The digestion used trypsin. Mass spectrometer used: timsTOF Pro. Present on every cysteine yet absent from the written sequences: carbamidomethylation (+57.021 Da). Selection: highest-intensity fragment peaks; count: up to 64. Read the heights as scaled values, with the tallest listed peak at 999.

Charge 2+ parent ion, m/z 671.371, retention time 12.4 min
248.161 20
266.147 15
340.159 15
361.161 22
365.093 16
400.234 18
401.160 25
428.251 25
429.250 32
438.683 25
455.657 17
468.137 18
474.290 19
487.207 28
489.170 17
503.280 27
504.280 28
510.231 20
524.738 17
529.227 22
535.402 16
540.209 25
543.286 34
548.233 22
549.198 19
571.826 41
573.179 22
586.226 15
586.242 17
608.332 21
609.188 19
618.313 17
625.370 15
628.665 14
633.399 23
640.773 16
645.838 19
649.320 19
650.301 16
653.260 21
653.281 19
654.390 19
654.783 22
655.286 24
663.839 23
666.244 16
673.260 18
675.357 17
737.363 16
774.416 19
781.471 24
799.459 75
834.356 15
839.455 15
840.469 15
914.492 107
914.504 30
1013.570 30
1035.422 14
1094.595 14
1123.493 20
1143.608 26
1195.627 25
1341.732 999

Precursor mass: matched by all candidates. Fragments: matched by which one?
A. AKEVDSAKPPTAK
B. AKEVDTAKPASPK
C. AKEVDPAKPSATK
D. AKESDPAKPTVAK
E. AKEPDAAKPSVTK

AKEVDPAKPSATK, option C. Match counts for b and y ions: 7 for A, 7 for B, 11 for C, 2 for D and 4 for E.

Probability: 0.99
Fragment ions:
  248.161 y2
  400.234 y8(2+)
  428.251 b4
  503.280 y5
  543.286 b5
  781.471 y8-H2O
  799.459 y8
  839.455 b8
  914.492 y9
  1013.570 y10
  1094.595 b11
  1195.627 b12
  1341.732 precursor